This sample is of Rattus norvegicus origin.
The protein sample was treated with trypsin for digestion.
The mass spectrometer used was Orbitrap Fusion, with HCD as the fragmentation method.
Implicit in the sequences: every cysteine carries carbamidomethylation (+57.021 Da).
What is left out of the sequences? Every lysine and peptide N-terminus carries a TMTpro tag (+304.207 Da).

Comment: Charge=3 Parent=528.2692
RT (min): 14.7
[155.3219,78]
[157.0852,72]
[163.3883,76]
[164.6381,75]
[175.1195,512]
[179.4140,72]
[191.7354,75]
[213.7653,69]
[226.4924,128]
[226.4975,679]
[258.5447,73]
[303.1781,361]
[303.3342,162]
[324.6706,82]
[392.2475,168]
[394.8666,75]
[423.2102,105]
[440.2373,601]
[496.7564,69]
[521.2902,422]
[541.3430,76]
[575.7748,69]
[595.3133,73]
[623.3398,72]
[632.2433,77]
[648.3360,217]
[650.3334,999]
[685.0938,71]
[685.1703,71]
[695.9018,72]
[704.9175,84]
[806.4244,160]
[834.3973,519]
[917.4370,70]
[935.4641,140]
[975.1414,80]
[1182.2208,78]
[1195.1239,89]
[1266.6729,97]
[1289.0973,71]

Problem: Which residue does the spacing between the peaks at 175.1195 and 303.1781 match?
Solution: The interval measures 128.0586 and matches glutamine (Q), residue mass 128.0586.

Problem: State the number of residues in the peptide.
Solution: The peptide has 11 residues.

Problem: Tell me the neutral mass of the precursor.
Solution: 1581.786 Da, where the mass equals 3 times (m/z − 1.00728).

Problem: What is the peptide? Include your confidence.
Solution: SEEVGEAHHQR
Confidence: firm, 99%

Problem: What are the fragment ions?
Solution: y1 (175.1195), y2 (303.1781), y5++ (324.6706), b1 (392.2475), y3-NH3 (423.2102), y3 (440.2373), b2 (521.2902), y5 (648.3360), b3 (650.3334), b5 (806.4244), y7 (834.3973), b6 (935.4641)

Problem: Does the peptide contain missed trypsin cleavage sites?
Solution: No.

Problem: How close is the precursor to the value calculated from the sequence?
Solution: Theoretical m/z = 528.2680, thus error = +2.4 ppm.

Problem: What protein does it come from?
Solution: RT1 class Ib, locus S3 (ENSRNOG00000062487, A0A8I6AQ52), residues 169 to 179 (not unique: other genes encoding it, 5).

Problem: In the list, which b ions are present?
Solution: b1, b2, b3, b5 and b6.